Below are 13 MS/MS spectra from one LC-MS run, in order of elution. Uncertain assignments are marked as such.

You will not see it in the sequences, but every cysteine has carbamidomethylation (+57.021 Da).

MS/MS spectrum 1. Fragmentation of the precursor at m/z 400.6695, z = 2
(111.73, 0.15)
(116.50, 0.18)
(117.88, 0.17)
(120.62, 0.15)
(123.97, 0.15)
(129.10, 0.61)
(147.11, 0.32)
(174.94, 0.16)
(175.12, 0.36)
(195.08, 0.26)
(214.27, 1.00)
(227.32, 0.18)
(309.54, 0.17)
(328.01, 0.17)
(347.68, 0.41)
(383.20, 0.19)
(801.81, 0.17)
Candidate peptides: unknown

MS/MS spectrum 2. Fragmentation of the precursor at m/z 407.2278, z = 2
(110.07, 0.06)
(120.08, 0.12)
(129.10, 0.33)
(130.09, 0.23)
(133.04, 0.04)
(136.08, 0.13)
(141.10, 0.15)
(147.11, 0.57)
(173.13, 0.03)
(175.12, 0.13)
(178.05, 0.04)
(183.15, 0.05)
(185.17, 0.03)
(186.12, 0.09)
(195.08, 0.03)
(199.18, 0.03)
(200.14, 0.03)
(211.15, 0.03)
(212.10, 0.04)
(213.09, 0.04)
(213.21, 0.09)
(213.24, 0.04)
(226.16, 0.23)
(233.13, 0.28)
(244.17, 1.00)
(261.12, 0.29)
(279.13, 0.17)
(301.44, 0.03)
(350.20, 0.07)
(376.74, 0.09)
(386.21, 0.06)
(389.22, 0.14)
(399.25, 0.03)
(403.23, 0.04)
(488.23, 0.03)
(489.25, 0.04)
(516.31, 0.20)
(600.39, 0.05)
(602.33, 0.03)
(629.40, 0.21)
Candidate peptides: not identified

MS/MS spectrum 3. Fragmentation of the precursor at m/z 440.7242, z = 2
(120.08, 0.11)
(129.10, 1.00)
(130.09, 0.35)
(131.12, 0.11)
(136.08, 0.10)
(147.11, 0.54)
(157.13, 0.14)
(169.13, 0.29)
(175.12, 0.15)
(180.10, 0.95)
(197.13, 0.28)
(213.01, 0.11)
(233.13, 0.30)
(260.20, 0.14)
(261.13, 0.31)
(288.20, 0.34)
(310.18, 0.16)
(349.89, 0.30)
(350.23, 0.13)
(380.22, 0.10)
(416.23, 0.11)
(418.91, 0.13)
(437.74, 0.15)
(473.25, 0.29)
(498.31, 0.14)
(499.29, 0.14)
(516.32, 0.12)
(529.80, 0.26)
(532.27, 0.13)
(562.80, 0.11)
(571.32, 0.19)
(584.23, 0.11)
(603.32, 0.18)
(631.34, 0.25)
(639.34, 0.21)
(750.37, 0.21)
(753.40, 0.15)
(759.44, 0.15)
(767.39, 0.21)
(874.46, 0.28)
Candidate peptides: no confident match

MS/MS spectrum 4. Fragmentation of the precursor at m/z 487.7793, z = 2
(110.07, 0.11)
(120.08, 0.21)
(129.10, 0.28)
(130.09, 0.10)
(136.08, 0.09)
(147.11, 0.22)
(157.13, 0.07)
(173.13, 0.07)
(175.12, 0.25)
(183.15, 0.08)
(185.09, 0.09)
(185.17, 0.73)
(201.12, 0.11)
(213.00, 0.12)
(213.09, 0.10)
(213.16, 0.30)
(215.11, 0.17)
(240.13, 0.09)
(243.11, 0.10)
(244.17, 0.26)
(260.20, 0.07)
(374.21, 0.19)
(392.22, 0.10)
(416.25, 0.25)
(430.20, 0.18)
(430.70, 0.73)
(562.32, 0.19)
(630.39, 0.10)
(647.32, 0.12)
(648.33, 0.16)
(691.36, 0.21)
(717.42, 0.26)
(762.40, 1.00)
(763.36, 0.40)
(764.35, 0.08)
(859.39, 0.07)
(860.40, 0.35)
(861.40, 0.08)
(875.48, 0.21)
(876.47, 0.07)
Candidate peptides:
#1 VLAEGLSGTK	almost certain, 98%
Modifications: none
Theoretical neutral mass: 973.5444 Da
Matched intensity: 40%
Identified fragments: y1-H2O 129.10; y1-NH3 130.09; y1 147.11; a2 185.17; b2 213.16; y4 392.22; y6 562.32; y7 691.36; y8 762.40; y9 875.48

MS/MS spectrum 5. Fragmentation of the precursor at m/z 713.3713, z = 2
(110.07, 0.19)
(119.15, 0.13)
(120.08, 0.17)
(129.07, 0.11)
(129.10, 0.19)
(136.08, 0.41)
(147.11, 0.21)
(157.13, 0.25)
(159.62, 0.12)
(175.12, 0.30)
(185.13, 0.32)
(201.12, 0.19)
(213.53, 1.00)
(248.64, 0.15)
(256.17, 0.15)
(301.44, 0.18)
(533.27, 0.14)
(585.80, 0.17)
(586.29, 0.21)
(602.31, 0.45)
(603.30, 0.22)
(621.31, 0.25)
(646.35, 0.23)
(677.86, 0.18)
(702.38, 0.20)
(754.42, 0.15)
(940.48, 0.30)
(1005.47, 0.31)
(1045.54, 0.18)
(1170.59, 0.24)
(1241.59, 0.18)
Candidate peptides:
#1 ALATEGEHVTIER	highly likely, 90%
Modifications: none
Theoretical neutral mass: 1424.7260 Da
Matched intensity: 39%
Identified fragments: immonium H 110.07; a2 157.13; y1 175.12; b2 185.13; b3 256.17; y10(2+) 585.80; y10(2+) M+1 586.29; y11(2+) 621.31; y12(2+) 677.86; y6 754.42; y8 940.48; y10 1170.59; y11 1241.59

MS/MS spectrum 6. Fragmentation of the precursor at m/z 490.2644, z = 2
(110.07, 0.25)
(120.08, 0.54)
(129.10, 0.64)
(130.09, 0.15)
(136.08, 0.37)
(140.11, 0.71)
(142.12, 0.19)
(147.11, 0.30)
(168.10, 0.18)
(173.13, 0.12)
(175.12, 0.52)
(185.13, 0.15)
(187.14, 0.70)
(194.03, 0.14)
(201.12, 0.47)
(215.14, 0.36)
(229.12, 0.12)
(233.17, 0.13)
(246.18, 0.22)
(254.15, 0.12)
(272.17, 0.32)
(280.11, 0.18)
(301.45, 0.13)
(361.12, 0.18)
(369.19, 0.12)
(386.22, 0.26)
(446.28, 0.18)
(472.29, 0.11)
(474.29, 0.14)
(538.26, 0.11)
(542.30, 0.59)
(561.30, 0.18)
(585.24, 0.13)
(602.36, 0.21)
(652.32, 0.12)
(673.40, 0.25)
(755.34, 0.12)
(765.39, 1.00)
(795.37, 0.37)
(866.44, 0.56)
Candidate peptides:
#1 ITGFDTVAR	highly likely, 90%
Modifications: none
Theoretical neutral mass: 978.5134 Da
Matched intensity: 36%
Identified fragments: immonium F 120.08; y1 175.12; a2 187.14; b2 215.14; b3-H2O 254.15; y4 446.28; y5 561.30; y7 765.39; y8 866.44

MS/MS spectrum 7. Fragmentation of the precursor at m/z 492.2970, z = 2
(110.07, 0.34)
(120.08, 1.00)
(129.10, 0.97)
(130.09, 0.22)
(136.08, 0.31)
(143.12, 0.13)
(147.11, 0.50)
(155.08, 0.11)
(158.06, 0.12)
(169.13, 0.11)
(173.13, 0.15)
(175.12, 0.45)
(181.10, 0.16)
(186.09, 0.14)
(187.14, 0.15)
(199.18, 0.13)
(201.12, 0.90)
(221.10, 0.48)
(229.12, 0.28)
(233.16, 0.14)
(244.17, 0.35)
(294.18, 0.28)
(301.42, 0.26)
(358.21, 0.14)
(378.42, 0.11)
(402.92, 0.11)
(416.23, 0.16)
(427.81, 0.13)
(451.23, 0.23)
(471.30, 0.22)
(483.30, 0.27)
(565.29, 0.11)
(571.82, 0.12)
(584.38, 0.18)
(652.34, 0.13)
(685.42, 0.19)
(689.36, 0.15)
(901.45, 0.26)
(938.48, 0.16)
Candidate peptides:
#1 QGITIINPK	almost certain, 98%
Modifications: none
Theoretical neutral mass: 982.5811 Da
Matched intensity: 31%
Identified fragments: y1-H2O 129.10; y1-NH3 130.09; y1 147.11; b2 186.09; y2 244.17; y3 358.21; y4 471.30; precursor-H2O(2+) 483.30; y5 584.38; y6 685.42

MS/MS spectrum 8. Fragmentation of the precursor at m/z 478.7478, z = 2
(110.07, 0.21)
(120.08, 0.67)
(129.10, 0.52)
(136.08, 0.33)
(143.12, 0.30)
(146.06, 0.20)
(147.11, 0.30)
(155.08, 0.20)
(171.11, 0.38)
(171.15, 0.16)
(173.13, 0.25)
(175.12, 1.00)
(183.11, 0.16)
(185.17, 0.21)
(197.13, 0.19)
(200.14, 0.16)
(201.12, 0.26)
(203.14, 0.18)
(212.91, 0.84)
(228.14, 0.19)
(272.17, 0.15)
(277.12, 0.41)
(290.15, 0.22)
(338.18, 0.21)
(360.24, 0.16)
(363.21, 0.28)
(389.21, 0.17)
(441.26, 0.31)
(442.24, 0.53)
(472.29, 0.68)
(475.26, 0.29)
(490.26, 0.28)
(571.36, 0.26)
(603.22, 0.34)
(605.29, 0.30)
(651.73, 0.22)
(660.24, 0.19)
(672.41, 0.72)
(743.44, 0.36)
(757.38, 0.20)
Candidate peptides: none found

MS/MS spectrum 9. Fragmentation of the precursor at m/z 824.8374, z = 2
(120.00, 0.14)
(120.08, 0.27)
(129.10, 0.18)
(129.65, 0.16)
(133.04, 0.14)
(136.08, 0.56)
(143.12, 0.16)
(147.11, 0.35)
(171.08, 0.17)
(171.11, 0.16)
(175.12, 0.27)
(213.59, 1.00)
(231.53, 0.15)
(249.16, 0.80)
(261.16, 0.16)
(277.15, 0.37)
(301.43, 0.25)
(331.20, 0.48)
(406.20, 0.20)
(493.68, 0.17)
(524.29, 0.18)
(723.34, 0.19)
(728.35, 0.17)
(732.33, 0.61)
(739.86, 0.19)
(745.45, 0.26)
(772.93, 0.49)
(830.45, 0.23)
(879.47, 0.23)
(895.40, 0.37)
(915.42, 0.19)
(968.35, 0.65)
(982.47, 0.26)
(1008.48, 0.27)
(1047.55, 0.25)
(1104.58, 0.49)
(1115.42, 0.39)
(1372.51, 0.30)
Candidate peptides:
#1 LYEQFSCCDDPSK	highly likely, 85%
Modifications: only the fixed ones
Theoretical neutral mass: 1647.6545 Da
Matched intensity: 40%
Identified fragments: immonium F 120.08; y1-H2O 129.10; immonium C(cam) 133.04; immonium Y 136.08; y1 147.11; a2 249.16; b2 277.15; y3 331.20; b3 406.20; y8 968.35; y9 1115.42; y11 1372.51

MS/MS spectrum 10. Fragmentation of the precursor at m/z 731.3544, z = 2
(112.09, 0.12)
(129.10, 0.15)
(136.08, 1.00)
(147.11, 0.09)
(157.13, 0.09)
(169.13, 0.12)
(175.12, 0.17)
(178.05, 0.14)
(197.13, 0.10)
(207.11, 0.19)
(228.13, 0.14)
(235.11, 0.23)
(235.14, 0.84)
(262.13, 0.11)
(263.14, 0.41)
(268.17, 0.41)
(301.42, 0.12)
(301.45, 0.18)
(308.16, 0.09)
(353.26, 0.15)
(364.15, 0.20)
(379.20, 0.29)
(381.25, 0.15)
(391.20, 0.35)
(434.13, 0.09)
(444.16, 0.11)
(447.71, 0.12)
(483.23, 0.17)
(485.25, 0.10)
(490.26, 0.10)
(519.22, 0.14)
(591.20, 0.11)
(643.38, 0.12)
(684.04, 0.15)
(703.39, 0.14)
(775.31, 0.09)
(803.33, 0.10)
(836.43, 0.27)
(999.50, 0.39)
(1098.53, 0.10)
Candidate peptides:
#1 YAEVYFAQSQQK	highly likely, 90%
Modifications: none
Theoretical neutral mass: 1460.6936 Da
Matched intensity: 32%
Identified fragments: y1-H2O 129.10; immonium Y 136.08; y1 147.11; a2 207.11; b2 235.11; b3 364.15; y4 490.26; y7 836.43; y8 999.50

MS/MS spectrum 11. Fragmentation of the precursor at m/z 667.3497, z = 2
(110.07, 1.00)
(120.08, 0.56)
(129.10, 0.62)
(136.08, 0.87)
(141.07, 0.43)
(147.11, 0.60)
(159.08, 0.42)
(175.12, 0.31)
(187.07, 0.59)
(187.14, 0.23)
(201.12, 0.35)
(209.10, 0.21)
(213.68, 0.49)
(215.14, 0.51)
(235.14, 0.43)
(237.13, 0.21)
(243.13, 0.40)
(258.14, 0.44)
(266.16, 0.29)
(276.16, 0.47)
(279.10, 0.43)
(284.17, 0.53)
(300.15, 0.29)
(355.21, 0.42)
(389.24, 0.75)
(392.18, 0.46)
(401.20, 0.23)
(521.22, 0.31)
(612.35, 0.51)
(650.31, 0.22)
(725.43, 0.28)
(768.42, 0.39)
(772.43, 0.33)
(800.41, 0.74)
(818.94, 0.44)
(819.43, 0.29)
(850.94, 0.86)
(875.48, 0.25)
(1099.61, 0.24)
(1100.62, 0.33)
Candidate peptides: not identified

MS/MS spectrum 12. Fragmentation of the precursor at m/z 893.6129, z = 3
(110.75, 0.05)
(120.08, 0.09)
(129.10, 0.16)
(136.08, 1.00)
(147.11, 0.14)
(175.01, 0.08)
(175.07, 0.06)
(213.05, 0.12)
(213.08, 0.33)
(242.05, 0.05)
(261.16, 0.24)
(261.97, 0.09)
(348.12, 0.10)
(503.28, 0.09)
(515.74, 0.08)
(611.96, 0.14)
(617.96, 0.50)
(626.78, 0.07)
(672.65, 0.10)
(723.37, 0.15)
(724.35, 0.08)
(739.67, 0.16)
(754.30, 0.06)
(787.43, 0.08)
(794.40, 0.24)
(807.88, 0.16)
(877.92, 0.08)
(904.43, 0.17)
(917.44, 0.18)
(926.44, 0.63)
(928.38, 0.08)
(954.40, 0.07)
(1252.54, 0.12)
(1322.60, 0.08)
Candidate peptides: none found

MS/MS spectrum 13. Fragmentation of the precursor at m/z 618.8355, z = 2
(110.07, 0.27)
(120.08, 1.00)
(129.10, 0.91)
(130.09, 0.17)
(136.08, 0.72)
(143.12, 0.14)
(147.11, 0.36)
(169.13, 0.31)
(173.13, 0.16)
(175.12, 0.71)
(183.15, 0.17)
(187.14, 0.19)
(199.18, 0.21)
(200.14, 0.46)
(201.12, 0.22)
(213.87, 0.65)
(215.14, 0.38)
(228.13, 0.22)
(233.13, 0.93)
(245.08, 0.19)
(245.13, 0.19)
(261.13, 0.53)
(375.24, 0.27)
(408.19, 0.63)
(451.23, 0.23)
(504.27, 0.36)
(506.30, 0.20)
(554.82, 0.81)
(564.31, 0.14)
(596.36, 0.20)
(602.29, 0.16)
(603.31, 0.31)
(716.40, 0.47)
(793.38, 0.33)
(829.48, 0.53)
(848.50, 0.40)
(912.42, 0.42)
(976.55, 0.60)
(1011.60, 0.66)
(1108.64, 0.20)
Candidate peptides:
#1 M[+15.9949]LFILVNGADK	highly likely, 90%
Modifications: oxidation on M1
Theoretical neutral mass: 1235.6584 Da
Matched intensity: 40%
Identified fragments: immonium F 120.08; y1-H2O 129.10; y1-NH3 130.09; y1 147.11; a2 233.13; b2 261.13; b3 408.19; y6 603.31; y7 716.40; y8 829.48; y9 976.55

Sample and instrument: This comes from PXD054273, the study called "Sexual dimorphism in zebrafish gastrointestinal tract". This sample is of Danio rerio origin. Recorded for this sample: material: gastrointestinal tract. enzyme=trypsin. The instrument in this experiment was Q Exactive HF; ions were fragmented by HCD.